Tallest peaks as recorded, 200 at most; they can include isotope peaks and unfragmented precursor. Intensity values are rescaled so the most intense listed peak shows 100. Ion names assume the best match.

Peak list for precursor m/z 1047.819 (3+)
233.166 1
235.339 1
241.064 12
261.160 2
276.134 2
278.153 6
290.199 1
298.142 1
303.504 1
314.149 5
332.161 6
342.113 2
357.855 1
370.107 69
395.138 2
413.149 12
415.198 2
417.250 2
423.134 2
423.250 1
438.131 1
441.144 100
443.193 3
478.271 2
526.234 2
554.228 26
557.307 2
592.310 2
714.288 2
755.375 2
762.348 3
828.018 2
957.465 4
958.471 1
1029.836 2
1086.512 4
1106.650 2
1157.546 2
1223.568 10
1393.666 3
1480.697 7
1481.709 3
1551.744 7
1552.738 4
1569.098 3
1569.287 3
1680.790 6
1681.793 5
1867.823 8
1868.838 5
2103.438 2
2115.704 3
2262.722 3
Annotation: 233.17 = int(LF-CO); 241.06 = b2; 261.16 = int(LF); 276.13 = int(FQ); 278.15 = y2; 298.14 = int(PEA); 314.15 = int(PSF-H2O); 332.16 = int(PSF); 342.11 = a3; 370.11 = b3; 413.15 = a4; 423.13 = b4-H2O; 441.14 = b4; 478.27 = y4; 526.23 = a5; 554.23 = b5; 592.31 = y5; 755.38 = y6; 957.47 = y8; 958.47 = y8 isotope; 1086.51 = y9; 1223.57 = y10; 1393.67 = y12; 1480.70 = y13; 1481.71 = y13 isotope; 1551.74 = y14; 1552.74 = y14 isotope; 1680.79 = y15; 1681.79 = y15 isotope
Candidate: C[Pyro-carbamidomethyl]PEALFQPSFLGMEASGIHETTYNSIMK, probability 0.75; alternatively none of these, probability 0.25

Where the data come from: Organism(s): Schistosoma mansoni. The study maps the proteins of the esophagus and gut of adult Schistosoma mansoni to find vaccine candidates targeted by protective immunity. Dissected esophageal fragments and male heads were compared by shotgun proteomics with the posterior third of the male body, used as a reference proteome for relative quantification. The sample: material: esophageal fragment; time: adult, 45 days after mouse infection. The digest was prepared with trypsin.